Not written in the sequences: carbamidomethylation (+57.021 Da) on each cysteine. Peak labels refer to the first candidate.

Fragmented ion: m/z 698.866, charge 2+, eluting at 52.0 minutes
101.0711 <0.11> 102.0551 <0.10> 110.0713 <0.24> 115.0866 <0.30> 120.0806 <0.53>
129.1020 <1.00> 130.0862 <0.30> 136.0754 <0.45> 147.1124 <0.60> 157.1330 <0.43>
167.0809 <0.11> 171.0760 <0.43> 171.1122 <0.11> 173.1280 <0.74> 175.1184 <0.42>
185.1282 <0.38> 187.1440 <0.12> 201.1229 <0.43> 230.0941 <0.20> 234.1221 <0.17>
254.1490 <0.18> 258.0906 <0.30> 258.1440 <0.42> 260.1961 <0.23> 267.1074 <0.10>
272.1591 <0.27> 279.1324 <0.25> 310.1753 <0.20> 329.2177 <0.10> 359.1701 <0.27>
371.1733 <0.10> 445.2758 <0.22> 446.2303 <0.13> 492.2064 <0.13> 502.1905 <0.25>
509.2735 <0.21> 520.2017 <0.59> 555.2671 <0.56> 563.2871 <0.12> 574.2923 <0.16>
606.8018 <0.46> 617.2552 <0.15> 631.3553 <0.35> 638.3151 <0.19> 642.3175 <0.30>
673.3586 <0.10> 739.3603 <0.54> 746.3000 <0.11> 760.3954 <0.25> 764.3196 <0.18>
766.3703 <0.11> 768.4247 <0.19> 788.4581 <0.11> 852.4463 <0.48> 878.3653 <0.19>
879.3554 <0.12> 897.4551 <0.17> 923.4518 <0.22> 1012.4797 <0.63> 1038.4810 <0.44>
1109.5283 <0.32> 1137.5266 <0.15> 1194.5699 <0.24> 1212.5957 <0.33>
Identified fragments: imm. Q at 101.0711 | imm. E at 102.0551 | imm. H at 110.0713 | y1-H2O at 129.1020 | y1-NH3 at 130.0862 | y1 at 147.1124 | a2 at 157.1330 | b2 at 185.1282 | b3-H2O at 254.1490 | y2 at 260.1961 | b3 at 272.1591 | y4 at 445.2758 | y9++ at 563.2871 | y10++ at 606.8018 | y5 at 631.3553 | y11++ at 642.3175 | b7 at 766.3703 | y7 at 897.4551 | y8 at 1012.4797 | a10 at 1109.5283 | b10 at 1137.5266 | y10 at 1212.5957
Proposed peptide: LASLDEHWGQLK
Assignment confidence: almost certain, 99%
Runners-up: n/a
Formula: C63H97N17O19 | Calculated monoisotopic mass: 1395.7147 Da | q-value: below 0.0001 | Measured neutral mass: 1395.717 Da

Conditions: The material is from Nasonia vitripennis. Proteolysis was carried out with trypsin. The spectra were recorded on Q Exactive HF.